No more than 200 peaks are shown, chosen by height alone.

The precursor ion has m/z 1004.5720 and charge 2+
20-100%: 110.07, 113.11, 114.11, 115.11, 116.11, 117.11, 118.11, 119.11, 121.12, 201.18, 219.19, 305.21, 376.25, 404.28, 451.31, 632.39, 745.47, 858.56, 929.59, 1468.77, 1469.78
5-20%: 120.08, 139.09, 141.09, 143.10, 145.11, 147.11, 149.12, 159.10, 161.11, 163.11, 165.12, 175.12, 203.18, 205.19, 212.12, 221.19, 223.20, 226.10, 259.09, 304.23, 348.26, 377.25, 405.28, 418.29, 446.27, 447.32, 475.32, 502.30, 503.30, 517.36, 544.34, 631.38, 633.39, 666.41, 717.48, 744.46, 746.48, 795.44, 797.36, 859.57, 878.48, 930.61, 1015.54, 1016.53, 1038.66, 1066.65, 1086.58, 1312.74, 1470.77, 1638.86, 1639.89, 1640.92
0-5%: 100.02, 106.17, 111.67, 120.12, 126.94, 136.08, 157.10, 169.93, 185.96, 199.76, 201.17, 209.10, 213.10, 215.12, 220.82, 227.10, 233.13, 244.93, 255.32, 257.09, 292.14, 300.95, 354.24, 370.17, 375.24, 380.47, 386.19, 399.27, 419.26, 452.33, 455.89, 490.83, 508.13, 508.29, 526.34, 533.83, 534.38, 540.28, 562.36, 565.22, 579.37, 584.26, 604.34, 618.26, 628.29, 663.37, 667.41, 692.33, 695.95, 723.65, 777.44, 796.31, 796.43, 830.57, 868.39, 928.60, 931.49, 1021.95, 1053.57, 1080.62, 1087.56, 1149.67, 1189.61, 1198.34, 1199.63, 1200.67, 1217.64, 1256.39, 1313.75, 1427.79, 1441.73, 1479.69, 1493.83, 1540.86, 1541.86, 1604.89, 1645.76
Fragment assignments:
451.31  y1
579.37  y2
666.41  y3
795.44  y4
540.28  y6++
404.28  b1
517.36  b2
632.39  b3
745.47  b4
858.56  b5
929.59  b6
1066.65  b7
533.83  b7++
777.44  y4-H2O
878.48  y5-CH4SO
1015.54  y6-CH4SO
1086.58  y7-CH4SO
1312.74  y9-CH4SO
1540.86  y11-CH4SO
1493.83  b11-CH4SO
717.48  a4
1038.66  a7
110.07  Imm-H
305.21  cleaved tag
113.11  tag reporter
114.11  tag reporter
115.11  tag reporter
116.11  tag reporter
117.11  tag reporter
118.11  tag reporter
119.11  tag reporter
120.12  tag reporter
121.12  tag reporter
405.28  b1 isotope
633.39  b3 isotope
667.41  y3 isotope
859.57  b5 isotope
930.61  b6 isotope
1313.75  y9-CH4SO isotope
1541.86  y11-CH4SO isotope
Top hit: [iTRAQ8plex]-VLDLIAHM[Oxidation]ESQK[iTRAQ8plex] (prob. 99%)
Modified residues: an iTRAQ 8-plex tag on the N-terminus, oxidation on M8 and an iTRAQ 8-plex tag on K12
Protein: Glyceraldehyde-3-phosphate dehydrogenase (GapC4, Q2TSX2)
Protein's organism: Phaeodactylum tricornutum
Residues whose order the peaks leave open: none

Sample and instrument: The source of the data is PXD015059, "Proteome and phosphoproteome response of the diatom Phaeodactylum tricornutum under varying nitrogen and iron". Sample: Phaeodactylum tricornutum. Experimental condition: material: cells. Enzymatic digestion was performed using trypsin. The mass spectrometer used for acquisition was LTQ Orbitrap Velos.